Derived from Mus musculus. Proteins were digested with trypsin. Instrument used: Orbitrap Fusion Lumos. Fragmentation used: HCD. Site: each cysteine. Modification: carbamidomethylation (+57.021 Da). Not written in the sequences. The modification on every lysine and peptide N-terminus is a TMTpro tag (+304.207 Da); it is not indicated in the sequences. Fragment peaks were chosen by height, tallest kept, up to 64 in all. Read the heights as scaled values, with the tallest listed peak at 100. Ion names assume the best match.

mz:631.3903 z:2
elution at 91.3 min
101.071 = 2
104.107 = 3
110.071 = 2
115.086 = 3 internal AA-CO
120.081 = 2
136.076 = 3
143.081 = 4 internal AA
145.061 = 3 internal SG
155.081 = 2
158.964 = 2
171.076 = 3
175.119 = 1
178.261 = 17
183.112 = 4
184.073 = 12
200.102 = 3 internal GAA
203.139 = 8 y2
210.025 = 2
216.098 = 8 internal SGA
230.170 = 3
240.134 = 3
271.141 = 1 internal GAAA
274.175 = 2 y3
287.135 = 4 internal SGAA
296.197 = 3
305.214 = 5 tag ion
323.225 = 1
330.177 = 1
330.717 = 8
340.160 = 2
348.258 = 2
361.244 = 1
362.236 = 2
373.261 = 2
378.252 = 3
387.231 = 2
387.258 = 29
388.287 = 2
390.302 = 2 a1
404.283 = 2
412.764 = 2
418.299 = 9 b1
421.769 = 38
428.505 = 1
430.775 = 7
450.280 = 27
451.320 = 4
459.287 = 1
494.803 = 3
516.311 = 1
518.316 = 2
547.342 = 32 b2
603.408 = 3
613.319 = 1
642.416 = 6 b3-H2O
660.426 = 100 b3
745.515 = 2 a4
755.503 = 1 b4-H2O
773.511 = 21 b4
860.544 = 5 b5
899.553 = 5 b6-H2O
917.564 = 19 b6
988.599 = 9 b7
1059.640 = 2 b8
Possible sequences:
#1 IEIISGAAAL (high)
Theoretical neutral mass: 1260.7614 Da | Precursor mass error: +3.7 ppm | Bonds covered: 8 of 9 | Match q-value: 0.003 | Order not fixed by the main ion series: A9-L10